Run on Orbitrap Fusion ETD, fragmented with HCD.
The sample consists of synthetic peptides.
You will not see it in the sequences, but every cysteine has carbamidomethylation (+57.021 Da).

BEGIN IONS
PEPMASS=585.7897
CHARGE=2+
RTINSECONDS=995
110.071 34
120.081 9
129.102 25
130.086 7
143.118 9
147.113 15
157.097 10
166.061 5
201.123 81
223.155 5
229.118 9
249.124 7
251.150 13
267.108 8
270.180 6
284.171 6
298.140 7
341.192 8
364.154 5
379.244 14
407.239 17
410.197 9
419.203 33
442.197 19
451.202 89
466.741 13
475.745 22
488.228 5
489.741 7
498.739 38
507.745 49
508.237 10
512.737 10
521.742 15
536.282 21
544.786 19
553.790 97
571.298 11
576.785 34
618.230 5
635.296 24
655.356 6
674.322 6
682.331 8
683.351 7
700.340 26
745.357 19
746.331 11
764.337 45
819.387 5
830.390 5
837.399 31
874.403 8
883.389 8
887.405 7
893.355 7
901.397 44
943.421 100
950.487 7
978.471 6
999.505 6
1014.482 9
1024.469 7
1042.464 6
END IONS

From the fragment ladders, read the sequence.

A precursor at m/z 585.7897 with charge 2+ means a neutral mass of 1169.565 Da.

y series read C-terminus first; origin at water plus a proton (19.018):
y1 147.113: +128.095 = K
y2 284.171: +137.058 = H
y3 341.192: +57.021 = G
y4 488.228: +147.036 = M(+15.99)
y5 635.296: +147.068 = F
y6 764.337: +129.041 = E
y7 901.397: +137.060 = H
y8 1014.482: +113.085 = L/I
The last y ion falls 156.09 short of MH+, which corresponds to a gap that may be R, or G + V (this step gives no order)

b ladder as read from the N-terminus, with a proton (1.007) as the base:
b? 157.097: +156.090 = a gap that may be R, or G + V (this step gives no order)
b? 270.180: +113.083 = L/I
b? 407.239: +137.059 = H
b? 536.282: +129.043 = E
b? 683.351: +147.069 = F
b? 830.390: +147.039 = M(+15.99)
b? 887.405: +57.015 = G
b? 1024.469: +137.064 = H
The last b ion falls 128.09 short of MH+ minus water, which corresponds to K

That gives (156.090 Da)LHEFM(ox)GHK; these steps do not settle the rest. Leu and Ile weigh the same, so both are written L.

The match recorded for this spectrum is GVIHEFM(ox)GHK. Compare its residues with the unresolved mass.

- GV: calculated 156.090, observed 156.090
Its calculated mass is 1169.565 Da, and the precursor gives 1169.565.

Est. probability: 99%
Annotation: 147.113 [y1 +K], 284.171 [y2 +H], 341.192 [y3 +G], 488.228 [y4 +M(ox)], 635.296 [y5 +F], 764.337 [y6 +E], 901.397 [y7 +H], 451.202 [y7²⁺], 1014.482 [y8 +I], 507.745 [y8²⁺], 157.097 [b2 +GV], 270.180 [b3 +I], 407.239 [b4 +H], 536.282 [b5 +E], 683.351 [b6 +F], 830.390 [b7 +M(ox)], 887.405 [b8 +G], 1024.469 [b9 +H], 512.737 [b9²⁺], 130.086 [y1-NH3], 571.298 [y5-CH4SO], 700.340 [y6-CH4SO], 746.331 [y6-H2O], 837.399 [y7-CH4SO], 883.389 [y7-H2O], 419.203 [y7-CH4SO²⁺], 442.197 [y7-H2O²⁺], 950.487 [y8-CH4SO], 475.745 [y8-CH4SO²⁺], 498.739 [y8-H2O²⁺], 129.102 [a2], 379.244 [a4], 655.356 [a6], 553.790 [parent-CH4SO²⁺], 576.785 [parent-H2O²⁺], 223.155 [internal IH-CO], 251.150 [internal IH], 267.108 [internal HE], 110.071 [immonium H], 120.081 [immonium F]